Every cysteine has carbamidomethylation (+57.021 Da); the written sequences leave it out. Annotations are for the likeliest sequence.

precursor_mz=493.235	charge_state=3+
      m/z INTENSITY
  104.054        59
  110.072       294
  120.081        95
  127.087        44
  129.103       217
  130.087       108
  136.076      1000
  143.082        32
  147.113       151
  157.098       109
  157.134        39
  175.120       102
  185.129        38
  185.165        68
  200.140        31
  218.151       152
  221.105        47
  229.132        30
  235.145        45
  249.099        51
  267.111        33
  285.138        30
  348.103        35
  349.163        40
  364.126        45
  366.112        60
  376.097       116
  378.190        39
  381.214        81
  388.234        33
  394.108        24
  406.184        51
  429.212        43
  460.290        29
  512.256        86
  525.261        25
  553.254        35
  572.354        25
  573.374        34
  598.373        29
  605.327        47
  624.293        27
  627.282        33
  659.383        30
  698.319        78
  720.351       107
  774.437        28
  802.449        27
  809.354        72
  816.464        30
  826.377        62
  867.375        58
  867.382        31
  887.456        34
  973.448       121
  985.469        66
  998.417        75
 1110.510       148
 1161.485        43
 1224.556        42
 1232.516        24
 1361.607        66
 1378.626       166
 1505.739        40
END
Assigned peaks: 147.113: y1 +K | 218.151: y2 +A | 381.214: y3 +Y | 512.256: y4 +M | 627.282: y5 +D | 698.319: y6 +A | 826.377: y7 +Q | 973.448: y8 +F | 1110.510: y9 +H | 1224.556: y10 +N | 1378.626: y12 +GP | 157.098: b2 +VG | 130.087: y1-NH3 | 200.140: y2-H2O | 809.354: y7-NH3 | 1361.607: y12-NH3 | 129.103: a2 | 285.138: internal HF | 349.163: internal PNH | 406.184: internal GPNH | 624.293: internal PNHFQ | 104.054: immonium M | 110.072: immonium H | 120.081: immonium F | 136.076: immonium Y
Suggested sequence: VGPNHFQADMYAK
Match confidence: very strong, 99%
Modified residues: none
Monoisotopic mass: 1476.6820 Da
Intensity explained: 66%
Backbone bonds with an ion: 12 of 12
Protein's organism: Streptomyces rimosus
Observed mass: 1476.683 Da

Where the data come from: Sample species: Streptomyces rimosus subsp. rimosus. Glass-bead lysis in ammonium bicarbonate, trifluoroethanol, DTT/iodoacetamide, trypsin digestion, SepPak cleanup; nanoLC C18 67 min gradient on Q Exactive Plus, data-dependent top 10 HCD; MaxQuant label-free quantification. Sample conditions: material: cells. Digestion enzyme: trypsin. The peak lists were processed by MaxQuant, which moves fragments of known charge to their 1+ m/z.